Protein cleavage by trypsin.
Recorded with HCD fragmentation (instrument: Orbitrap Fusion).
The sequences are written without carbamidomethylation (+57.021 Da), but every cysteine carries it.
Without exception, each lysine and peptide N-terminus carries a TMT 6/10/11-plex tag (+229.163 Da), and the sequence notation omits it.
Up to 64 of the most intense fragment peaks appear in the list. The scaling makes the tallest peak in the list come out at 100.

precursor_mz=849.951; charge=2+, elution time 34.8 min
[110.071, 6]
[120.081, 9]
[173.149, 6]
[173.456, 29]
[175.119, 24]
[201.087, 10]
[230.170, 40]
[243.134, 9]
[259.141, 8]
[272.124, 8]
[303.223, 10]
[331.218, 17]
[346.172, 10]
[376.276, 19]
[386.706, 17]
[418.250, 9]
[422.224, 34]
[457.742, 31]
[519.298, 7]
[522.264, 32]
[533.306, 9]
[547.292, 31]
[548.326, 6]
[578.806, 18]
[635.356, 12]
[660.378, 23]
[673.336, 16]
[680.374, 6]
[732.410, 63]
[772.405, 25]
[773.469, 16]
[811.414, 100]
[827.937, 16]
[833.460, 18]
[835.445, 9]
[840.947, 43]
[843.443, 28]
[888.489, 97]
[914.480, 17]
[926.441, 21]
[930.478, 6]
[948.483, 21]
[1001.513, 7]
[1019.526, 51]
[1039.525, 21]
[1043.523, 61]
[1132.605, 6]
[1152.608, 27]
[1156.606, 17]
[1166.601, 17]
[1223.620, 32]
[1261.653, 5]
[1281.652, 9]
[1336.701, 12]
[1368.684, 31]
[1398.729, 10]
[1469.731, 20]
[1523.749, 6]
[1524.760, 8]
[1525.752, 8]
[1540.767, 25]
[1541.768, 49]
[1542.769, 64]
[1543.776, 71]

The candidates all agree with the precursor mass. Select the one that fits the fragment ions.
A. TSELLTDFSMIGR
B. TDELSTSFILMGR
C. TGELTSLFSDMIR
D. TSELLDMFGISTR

Best fit: D

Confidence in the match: 99%
Peak assignments: imm F = 120.081 | y1 = 175.119 | intact tag = 230.170 | int EL = 243.134 | y2-NH3 = 259.141 | a1 = 303.223 | b1 = 331.218 | y3-NH3 = 346.172 | b2 = 418.250 | a3 = 519.298 | y5 = 533.306 | b3 = 547.292 | b4 = 660.378 | y6 = 680.374 | y7 = 811.414 | p-H2O^2 = 840.947 | b6 = 888.489 | y8 = 926.441 | b7-H2O = 1001.513 | b7 = 1019.526 | y9 = 1039.525 | y10 = 1152.608 | b8 = 1166.601 | b9 = 1223.620 | y11 = 1281.652 | b10 = 1336.701 | y12 = 1368.684